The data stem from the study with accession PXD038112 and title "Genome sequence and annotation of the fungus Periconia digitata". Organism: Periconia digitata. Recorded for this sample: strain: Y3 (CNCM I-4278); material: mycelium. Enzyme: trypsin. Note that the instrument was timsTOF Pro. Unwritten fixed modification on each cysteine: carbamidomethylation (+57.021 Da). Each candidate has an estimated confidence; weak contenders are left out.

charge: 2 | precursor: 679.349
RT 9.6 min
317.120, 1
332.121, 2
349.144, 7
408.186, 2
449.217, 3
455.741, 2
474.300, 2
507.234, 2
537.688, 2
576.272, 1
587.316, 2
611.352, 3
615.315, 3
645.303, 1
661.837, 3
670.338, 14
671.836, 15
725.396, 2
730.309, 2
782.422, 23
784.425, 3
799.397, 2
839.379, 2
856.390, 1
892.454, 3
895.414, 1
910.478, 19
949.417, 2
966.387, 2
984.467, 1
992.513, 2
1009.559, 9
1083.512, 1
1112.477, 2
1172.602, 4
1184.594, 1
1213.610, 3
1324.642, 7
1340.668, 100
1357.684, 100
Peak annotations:
474.300 → y4
611.352 → y5
725.396 → y6
782.422 → y7
910.478 → y8
455.741 → y8 2+
1009.559 → y9
1172.602 → y10
615.315 → y11 2+
349.144 → b3
576.272 → b5
892.454 → y8-H2O
992.513 → y9-NH3
332.121 → b3-NH3
730.309 → b7-NH3
670.338 → precursor-H2O 2+
1357.684 → precursor
Candidates, best first: {"QGYVQGNHVVTR": "99%"}
Formula: C58H92N20O18
Calculated monoisotopic mass: 1356.6898 Da